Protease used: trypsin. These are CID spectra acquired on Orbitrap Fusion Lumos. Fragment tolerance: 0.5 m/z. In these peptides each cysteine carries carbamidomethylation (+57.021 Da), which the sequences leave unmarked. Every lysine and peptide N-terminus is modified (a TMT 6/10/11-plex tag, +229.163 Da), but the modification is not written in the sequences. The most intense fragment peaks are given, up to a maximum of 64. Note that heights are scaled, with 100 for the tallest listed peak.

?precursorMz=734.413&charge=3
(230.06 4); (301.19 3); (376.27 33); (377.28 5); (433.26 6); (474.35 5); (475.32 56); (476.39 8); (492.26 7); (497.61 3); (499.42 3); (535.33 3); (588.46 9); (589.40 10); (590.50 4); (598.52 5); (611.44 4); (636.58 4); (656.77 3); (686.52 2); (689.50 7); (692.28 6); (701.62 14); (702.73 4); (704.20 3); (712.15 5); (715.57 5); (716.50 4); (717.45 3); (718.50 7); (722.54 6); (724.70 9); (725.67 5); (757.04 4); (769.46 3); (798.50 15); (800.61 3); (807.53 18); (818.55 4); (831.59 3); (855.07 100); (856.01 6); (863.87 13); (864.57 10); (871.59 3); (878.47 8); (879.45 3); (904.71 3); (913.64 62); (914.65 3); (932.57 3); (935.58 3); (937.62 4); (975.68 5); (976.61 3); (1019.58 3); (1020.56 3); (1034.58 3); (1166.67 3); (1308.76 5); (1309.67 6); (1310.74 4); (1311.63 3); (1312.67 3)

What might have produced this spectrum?
VAVVGGGPAGSCAAETLVK
Confidence: almost certain, 99%
Other contenders: nothing close

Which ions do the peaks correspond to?
376.27 y1; 475.32 y2; 588.46 y3; 689.50 y4; 818.55 y5; 499.42 b3; 598.52 b4; 769.46 b7; 937.62 b9; 1312.67 b13; 757.04 b15^2; 807.53 b16^2; 863.87 b17^2; 913.64 b18^2; 871.59 y6-18; 798.50 b16-18^2; 855.07 b17-18^2; 301.19 a1; 377.28 y1 13C; 476.39 y2 13C

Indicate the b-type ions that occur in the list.
b3, b4, b7, b9, b13, b15, b16, b17 and b18.

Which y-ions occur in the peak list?
y1, y2, y3, y4 and y5.